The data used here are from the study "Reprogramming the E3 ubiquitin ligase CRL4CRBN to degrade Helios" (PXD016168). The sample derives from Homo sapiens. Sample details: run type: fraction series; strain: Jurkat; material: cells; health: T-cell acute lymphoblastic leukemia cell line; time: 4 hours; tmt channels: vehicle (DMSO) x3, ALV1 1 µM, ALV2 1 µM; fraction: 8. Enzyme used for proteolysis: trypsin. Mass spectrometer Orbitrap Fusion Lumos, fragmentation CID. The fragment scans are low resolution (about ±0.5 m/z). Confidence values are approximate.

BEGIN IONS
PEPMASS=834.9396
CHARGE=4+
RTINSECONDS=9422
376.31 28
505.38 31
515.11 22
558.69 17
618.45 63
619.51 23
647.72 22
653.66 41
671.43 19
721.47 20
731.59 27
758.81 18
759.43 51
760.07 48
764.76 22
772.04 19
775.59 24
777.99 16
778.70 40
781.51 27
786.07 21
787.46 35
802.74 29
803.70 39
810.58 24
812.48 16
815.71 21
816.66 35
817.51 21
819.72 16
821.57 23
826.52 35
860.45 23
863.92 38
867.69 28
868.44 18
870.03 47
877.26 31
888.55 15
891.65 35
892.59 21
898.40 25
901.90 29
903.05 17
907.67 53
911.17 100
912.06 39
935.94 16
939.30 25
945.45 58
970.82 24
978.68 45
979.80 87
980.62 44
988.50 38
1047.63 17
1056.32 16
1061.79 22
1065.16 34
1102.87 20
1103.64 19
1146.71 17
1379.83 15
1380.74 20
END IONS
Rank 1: [TMT6plex]-VVSPYLGTYGLHSSEGPFTHSC[Carbamidomethyl]ILEK[TMT6plex], 99%
Elemental formula: C146[13C]8H236N34[15N]2O44S
Precursor error: +0.8 ppm
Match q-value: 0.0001
Protein match: Proline-rich protein 5 (PRR5, P85299)
Protein positions: 207-232
Measured neutral mass: 3335.729 Da
Order not fixed by the main ion series: V1-Y5, Y9-L11, S14-G16, P17-H20
Interpreted peaks: y1 = 376.31 | y2 = 505.38 | y3 = 618.45 | y3 isotope = 619.51 | y15+++ = 653.66 | y4 = 731.59 | y18+++ = 764.76 | b5 = 775.59 | b20+++ = 787.46 | b13++ = 802.74 | y13++ = 867.69 | b6 = 888.55 | y5 = 891.65 | y5 isotope = 892.59 | y14++ = 911.17 | b16++ = 939.30 | b7 = 945.45 | y24+++ or y15-H2O++ = 970.82 | y6 = 978.68 | y15++ = 979.80 | b19-H2O++ = 1102.87 | b11 = 1379.83